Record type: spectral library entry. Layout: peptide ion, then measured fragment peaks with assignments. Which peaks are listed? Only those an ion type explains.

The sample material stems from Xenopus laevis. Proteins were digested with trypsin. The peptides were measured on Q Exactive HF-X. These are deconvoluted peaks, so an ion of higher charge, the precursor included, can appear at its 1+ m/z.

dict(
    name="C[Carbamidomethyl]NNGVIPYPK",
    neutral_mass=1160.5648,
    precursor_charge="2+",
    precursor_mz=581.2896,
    mzs=np.array([129.102, 130.086, 133.043, 136.076, 147.113, 226.155, 244.165, 258.054, 271.140, 275.080, 372.096, 389.122, 407.229, 429.120, 446.144, 504.281, 517.217, 528.187, 545.214, 617.366, 641.271, 773.455, 870.470, 887.499]),
    intensities=np.array([176, 61, 294, 550, 198, 145, 1000, 107, 72, 190, 49, 37, 104, 85, 63, 684, 41, 50, 36, 199, 36, 130, 31, 140]),
    assignment=["y1-H2O", "y1-NH3", "a1", "Y immonium", "y1", "y2-H2O", "y2", "b2-NH3", "internal-NGV", "b2", "b3-NH3", "b3", "y3", "b4-NH3", "b4", "y4", "a5", "b5-NH3", "b5", "y5", "b6-NH3", "y7", "y8-NH3", "y8"]
)
Estimated confidence: 99%

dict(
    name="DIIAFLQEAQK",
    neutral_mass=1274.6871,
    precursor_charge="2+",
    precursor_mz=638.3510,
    mzs=np.array([102.055, 120.081, 201.123, 229.118, 342.202, 346.208, 603.309, 716.390, 863.463, 934.499, 1047.578]),
    intensities=np.array([107, 423, 1000, 553, 396, 133, 281, 309, 396, 471, 191]),
    assignment=["E immonium", "F immonium", "a2", "b2", "b3", "y3", "y5", "y6", "y7", "y8", "y9"]
)
Estimated confidence: 99%